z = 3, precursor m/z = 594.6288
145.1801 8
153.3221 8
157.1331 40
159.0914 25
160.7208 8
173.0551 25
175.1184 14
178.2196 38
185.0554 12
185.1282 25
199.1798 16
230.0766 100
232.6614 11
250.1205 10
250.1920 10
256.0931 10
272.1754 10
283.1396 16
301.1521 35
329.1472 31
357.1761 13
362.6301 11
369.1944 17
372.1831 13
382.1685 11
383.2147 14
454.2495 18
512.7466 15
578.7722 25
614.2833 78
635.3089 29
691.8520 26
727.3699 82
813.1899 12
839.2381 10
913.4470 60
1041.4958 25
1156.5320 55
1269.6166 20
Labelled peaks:
mz,ion
157.13,internal AI-CO
159.09,immonium W
173.06,b(2)+
175.12,y(1)+
185.13,internal AI
230.08,b(3)+
301.15,a(4)+
329.15,b(4)+
357.18,internal IDQ
382.17,b(5)-H2O+
383.21,y(3)+
454.25,y(4)+
512.75,y(8)-NH3++
578.77,y(9)++
614.28,y(5)+
635.31,y(10)++
691.85,y(11)++
727.37,y(6)+
913.45,y(7)+
1041.50,y(8)+
1156.53,y(9)+
1269.62,y(10)+
Ranked matches:
#1 DGGVAIIDQWIC[+57.0215]AHAR, 0.99
Monoisotopic mass: 1780.8679 Da | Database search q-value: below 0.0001 | Taxon: Homo sapiens | Precursor neutral mass: 1780.865 Da | Stretches of unproven order: D1-G2, H14-A15

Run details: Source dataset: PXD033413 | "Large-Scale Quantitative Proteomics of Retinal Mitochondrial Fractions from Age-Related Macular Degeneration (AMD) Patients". This one is from Homo sapiens. The proteins were cleaved with trypsin. Acquisition instrument: Orbitrap Fusion Lumos.